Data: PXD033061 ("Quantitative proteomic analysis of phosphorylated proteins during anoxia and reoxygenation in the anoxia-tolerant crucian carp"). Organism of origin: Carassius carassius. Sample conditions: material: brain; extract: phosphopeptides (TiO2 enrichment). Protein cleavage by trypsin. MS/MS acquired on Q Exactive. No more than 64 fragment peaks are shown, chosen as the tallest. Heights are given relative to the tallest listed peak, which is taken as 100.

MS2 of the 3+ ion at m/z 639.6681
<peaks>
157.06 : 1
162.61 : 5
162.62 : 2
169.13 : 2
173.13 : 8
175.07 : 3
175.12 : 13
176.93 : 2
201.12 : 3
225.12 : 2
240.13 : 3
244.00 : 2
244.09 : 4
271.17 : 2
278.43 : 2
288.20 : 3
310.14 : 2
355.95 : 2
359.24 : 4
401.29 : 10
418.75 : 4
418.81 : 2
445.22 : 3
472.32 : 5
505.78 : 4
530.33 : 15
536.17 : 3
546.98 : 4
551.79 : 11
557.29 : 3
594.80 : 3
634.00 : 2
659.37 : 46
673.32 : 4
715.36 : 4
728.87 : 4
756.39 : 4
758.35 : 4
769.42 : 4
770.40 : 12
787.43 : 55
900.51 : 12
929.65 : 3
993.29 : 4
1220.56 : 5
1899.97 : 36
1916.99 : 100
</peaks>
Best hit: SSDKEKVDQLQEELLR
Confidence: confident, 99%
Other possibilities: none
Molecular formula: C80H137N23O31
Calculated mass: 1915.9851 Da
Mass error: -1.4 ppm
Matched intensity: 68%
Cleavages seen: 9 of 15
Observed mass: 1915.982 Da
Order not fixed by the main ion series: D3-D8
Matched peaks: 157.06: b2-H2O; 175.07: b2; 175.12: y1; 244.09: internal-DQ; 271.17: y2-NH3; 288.20: y2; 401.29: y3; 445.22: b8++; 505.78: y8-H2O++; 530.33: y4; 634.00: prec-NH3+++; 659.37: y5; 756.39: b7-H2O; 769.42: y6-H2O; 770.40: y6-NH3; 787.43: y6; 900.51: y7; 1916.99: prec